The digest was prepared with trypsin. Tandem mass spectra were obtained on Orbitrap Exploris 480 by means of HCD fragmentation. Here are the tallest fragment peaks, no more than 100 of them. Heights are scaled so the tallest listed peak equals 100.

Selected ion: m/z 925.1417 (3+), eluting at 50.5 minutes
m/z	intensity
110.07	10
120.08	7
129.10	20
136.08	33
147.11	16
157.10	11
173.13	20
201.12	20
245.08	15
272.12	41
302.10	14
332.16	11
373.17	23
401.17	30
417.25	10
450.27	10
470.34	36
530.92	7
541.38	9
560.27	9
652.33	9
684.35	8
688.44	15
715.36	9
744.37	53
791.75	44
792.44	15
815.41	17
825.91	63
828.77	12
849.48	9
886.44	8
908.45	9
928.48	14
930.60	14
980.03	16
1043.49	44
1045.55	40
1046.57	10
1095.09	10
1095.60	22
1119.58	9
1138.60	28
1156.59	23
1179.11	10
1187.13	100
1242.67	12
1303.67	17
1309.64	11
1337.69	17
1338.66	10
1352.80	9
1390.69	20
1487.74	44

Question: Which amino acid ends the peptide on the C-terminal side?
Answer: K = lysine.

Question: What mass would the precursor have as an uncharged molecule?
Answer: 2772.403 Da, where the mass equals 3 times (m/z − 1.00728).

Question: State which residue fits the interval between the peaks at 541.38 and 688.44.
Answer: A gap of 147.06 fits phenylalanine (F), residue mass 147.07.

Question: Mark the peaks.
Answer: 147.11: y1; 470.34: y4; 541.38: y5; 688.44: y6; 980.03: y17++; 1045.55: y18++; 1095.09: y19++; 1138.60: y20++; 1187.13: y21++; 1337.69: y24++; 157.10: b2; 272.12: b3; 401.17: b4; 1043.49: b19++; 129.10: a2; 373.17: a4; 245.08: int(DE); 302.10: int(GDE); 110.07: imm H; 120.08: imm F; 1095.60: y19++ isotope

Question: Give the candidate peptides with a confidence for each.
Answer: {"VGDEPSVMDFNHMASLINKFAPIIK": "99%"}
Probable co-eluting peptide: SIYPSFIDIYSDFGVK (2+, m/z 925.97): 201.12: b2; 450.27: y4; 652.33: y6; 928.48: y8; 1156.59: y10; 1390.69: y12; 1487.74: y13